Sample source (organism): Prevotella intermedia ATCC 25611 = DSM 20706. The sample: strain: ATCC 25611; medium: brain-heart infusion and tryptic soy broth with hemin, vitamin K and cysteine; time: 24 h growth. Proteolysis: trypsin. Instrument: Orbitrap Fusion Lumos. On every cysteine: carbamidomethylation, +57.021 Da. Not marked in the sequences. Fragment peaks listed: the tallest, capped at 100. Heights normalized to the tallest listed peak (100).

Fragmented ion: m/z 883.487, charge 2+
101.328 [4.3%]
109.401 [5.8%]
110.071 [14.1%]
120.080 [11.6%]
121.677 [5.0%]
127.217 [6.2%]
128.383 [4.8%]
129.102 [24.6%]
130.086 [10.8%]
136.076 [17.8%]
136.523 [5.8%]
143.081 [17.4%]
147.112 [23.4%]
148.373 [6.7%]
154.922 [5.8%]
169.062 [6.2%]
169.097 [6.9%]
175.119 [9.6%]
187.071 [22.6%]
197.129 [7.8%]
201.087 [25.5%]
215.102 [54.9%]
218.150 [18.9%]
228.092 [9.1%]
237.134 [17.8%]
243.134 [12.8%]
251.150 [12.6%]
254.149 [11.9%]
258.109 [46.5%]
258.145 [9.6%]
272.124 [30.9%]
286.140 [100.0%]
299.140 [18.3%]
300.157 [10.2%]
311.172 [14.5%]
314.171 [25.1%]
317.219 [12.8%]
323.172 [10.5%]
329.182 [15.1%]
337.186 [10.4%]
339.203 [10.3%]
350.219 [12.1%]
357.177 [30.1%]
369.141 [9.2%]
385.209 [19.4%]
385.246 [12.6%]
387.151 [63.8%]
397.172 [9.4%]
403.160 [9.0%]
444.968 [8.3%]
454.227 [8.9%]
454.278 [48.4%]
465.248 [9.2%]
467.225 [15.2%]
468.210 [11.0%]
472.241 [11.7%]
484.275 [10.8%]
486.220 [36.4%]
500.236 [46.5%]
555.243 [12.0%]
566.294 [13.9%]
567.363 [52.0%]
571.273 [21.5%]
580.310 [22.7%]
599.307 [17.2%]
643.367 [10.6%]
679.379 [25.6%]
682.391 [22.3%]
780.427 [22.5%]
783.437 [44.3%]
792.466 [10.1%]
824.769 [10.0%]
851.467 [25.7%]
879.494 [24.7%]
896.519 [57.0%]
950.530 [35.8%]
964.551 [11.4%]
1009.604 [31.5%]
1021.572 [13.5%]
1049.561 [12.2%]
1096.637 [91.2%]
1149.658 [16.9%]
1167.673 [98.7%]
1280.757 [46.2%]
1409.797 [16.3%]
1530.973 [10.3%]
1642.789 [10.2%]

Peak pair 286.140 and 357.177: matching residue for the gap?
The two peaks differ by 71.037; this matches alanine (A), residue mass 71.037.

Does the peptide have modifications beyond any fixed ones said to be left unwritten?
None.

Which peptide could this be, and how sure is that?
VDAAELASLLTDLHVAK
Match probability: 0.99

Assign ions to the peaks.
H immonium = 110.071 | y(1)-H2O = 129.102 | y(1)-NH3 = 130.086 | internal-AA = 143.081 | y(1) = 147.112 | internal-DA = 187.071 | internal-AE = 201.087 | b(2) = 215.102 | y(2) = 218.150 | internal-HV = 237.134 | internal-EL = 243.134 | internal-LH = 251.150 | internal-DAA = 258.109 | a(3) = 258.145 | internal-AAE = 272.124 | b(3) = 286.140 | internal-AEL = 314.171 | y(3) = 317.219 | a(4) = 329.182 | internal-LHV = 350.219 | b(4) = 357.177 | internal-AAEL = 385.209 | internal-LASL = 385.246 | internal-DAAE = 387.151 | y(4) = 454.278 | internal-DLHV = 465.248 | internal-TDLH = 467.225 | b(5)-H2O = 468.210 | b(5) = 486.220 | y(5) = 567.363 | b(6) = 599.307 | y(6) = 682.391 | y(7) = 783.437 | y(8)-NH3 = 879.494 | y(8) = 896.519 | y(9) = 1009.604 | y(10) = 1096.637 | y(11)-H2O = 1149.658 | y(11) = 1167.673 | y(12) = 1280.757 | y(13) = 1409.797

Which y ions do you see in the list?
y1, y2, y3, y4, y5, y6, y7, y8, y9, y10, y11, y12 and y13.

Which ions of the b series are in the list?
b2, b3, b4, b5 and b6.

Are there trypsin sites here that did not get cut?
None present.